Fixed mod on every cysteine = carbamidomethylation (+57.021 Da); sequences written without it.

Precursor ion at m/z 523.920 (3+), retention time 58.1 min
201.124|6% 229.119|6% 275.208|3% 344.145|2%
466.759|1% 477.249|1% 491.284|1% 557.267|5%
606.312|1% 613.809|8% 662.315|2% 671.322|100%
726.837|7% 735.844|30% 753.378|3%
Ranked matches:
#1 VEDLCSLFDTDKK, probability 99%
Mods: only the fixed ones
Intensity explained: 99%
Bonds covered: 9 of 12
Protein match: Merozoite surface protein MSA180 (PF3D7_1014100, Q8IJQ4)
Order not shown by the fragments: S6-L7, T10-D11
Assignments: 201.124 is a2+, 229.119 is b2+, 275.208 is y2+, 344.145 is b3+, 477.249 is y8++, 491.284 is y4+, 557.267 is y9++, 606.312 is y5+, 613.809 is y10++, 662.315 is y11-H2O++, 671.322 is y11++, 726.837 is y12-H2O++, 735.844 is y12++, 753.378 is y6+

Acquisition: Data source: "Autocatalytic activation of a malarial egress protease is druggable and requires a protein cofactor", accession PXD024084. The origin of the sample is Plasmodium falciparum 3D7. Sample details: material: schizonts (in human erythrocytes); extract: anti-HA immunoprecipitate, SDS-PAGE gel band; fraction: gel band I. Digested with trypsin. Instrument = Orbitrap Fusion Lumos; fragmentation = CID.